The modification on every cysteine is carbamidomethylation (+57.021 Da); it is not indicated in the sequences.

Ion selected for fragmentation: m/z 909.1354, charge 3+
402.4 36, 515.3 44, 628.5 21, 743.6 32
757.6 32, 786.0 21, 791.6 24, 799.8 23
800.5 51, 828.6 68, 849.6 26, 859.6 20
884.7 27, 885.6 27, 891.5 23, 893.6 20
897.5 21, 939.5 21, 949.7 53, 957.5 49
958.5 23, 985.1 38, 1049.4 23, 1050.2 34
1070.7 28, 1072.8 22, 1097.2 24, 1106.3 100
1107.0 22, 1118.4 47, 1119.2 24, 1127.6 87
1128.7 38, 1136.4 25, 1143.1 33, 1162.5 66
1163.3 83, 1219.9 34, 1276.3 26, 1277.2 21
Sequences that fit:
- YVGHCLEAANELAGIGIEAEIINLR [firm, 99%]
PTMs: only the fixed ones
Molecular formula: C119H193N33O38S
Intensity explained: 64%
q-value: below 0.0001
Residues whose order the peaks leave open: Y1-E7, A8-G14
Peaks accounted for:
402.4  y_3
515.3  y_4
628.5  y_5
743.6  b_14++
757.6  y_6
799.8  b_15++
828.6  y_7 or b_16++
859.6  b_7
884.7  b_17++
939.5  y_8-H2O
949.7  b_18++
957.5  y_8
958.5  y_8 isotope
985.1  b_19++
1049.4  b_20++
1070.7  y_9
1097.2  b_21-H2O++
1106.3  b_21++
1127.6  y_10
1128.7  y_10 isotope
1162.5  b_22++
1219.9  b_23++
1276.3  b_24++

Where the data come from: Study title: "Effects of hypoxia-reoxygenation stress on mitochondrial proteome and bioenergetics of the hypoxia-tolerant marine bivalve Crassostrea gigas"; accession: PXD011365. The origin of the sample is Magallana gigas. Sample details: material: gill mitochondria; extract: phosphoprotein-enriched mitochondrial proteins. The enzyme used for digestion was trypsin. Ion dissociation was performed by CID. Fragment tolerance: 0.5 m/z.